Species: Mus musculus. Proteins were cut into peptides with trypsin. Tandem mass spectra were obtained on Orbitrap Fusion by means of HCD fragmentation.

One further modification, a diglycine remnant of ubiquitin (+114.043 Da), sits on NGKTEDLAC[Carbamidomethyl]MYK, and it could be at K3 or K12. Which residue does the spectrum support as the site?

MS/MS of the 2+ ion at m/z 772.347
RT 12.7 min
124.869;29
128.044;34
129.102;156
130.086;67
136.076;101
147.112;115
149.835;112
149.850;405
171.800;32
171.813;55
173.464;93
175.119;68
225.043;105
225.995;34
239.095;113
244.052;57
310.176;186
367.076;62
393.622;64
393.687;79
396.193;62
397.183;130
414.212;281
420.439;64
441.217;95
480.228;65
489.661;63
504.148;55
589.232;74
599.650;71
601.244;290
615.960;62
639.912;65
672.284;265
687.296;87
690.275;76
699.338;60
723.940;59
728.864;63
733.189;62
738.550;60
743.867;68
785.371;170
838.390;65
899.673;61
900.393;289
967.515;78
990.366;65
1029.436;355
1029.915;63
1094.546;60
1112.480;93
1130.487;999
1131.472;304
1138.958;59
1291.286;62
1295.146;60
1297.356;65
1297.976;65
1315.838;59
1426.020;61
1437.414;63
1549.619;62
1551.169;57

y4 at 601.244, y8 at 1029.436 and y9 at 1130.487 can be matched with the modification on K3, but not with it on K12. The site of modification is K3; the peptide is NGK[GG]TEDLAC[Carbamidomethyl]MYK.

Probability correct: 99%
Fragment annotation: 1130.487 -> y9, 1029.436 -> y8, 601.244 -> y4, 900.393 -> y7, 414.212 -> b3, 672.284 -> y5, 310.176 -> y2, 785.371 -> y6, 129.102 -> y1-H2O, 397.183 -> b3-NH3, 147.112 -> y1, 136.076 -> Y immonium, 441.217 -> y3, 1112.480 -> y9-H2O, 130.086 -> y1-NH3, 396.193 -> b3-H2O